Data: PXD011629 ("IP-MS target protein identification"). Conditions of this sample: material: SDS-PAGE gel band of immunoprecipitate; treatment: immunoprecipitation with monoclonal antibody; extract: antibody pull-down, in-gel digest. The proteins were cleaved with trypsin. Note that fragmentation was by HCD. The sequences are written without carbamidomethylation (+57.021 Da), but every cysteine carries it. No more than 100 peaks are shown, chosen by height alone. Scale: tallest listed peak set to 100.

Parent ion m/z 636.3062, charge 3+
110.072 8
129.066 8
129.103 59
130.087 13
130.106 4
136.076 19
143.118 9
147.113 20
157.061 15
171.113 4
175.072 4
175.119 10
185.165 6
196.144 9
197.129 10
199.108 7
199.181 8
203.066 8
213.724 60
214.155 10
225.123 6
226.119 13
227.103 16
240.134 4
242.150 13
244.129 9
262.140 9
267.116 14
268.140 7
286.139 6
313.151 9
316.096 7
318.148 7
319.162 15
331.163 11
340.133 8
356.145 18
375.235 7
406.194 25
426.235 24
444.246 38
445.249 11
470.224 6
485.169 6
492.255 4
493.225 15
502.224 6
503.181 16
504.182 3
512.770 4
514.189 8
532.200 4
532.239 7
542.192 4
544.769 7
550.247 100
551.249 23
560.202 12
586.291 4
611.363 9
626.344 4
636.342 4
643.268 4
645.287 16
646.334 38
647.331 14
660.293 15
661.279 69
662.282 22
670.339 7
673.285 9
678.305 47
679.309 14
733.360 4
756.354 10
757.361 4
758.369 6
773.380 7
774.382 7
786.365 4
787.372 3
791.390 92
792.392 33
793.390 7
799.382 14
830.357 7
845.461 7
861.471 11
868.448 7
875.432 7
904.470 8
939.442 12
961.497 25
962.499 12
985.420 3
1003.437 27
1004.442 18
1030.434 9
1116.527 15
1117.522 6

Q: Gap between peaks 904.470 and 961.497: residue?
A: Gap 57.027: glycine (G), residue mass 57.021.

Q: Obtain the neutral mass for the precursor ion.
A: 1905.897 Da. Working: subtract the proton mass 1.00728 from the m/z, then multiply by 3.

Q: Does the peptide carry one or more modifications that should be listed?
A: The answer is yes: oxidation on M8.

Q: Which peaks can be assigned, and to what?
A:
mz,ion
147.11,y_1
262.14,y_2
319.16,y_3
406.19,y_4
493.23,y_5
550.25,y_6
678.31,y_7
791.39,y_8
904.47,y_9
961.50,y_10
203.07,b_2
331.16,b_3
444.25,b_4
670.34,b_6
799.38,b_7
1003.44,b_9
502.22,b_9(2+)
1116.53,b_10
129.10,y_1-H2O
130.09,y_1-NH3
244.13,y_2-H2O
532.24,y_6-H2O
267.12,y_6-NH3(2+)
660.29,y_7-H2O
661.28,y_7-NH3
773.38,y_8-H2O
313.15,b_3-H2O
426.24,b_4-H2O
939.44,b_9-CH4SO
985.42,b_9-H2O
786.37,b_15-NH3(2+)
175.07,a_2
143.12,internal GL-CO
171.11,internal GL
199.11,internal PE-CO
214.16,internal LQ-CO
227.10,internal PE
242.15,internal LQ
318.15,internal M(ox)GL
356.15,internal PEE
503.18,internal PEEM(ox)
560.20,internal PEEM(ox)G
673.29,internal PEEM(ox)GL
130.11,y_1-H2O M+1
445.25,b_4 M+1
504.18,internal PEEM(ox) M+1
551.25,y_6 M+1
662.28,y_7-NH3 M+1
679.31,y_7 M+1
792.39,y_8 M+1
793.39,y_8 M+2
962.50,y_10 M+1
1004.44,b_9 M+1
1117.52,b_10 M+1

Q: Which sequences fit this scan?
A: SDKLPEEM(ox)GLLQGSSGDK
Certainty: 0.99

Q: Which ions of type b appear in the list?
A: b2, b3, b4, b6, b7, b9 and b10.

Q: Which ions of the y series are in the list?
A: y1, y2, y3, y4, y5, y6, y7, y8, y9 and y10.

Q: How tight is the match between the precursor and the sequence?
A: The theoretical m/z is 636.3069, which gives an error of -1.2 ppm.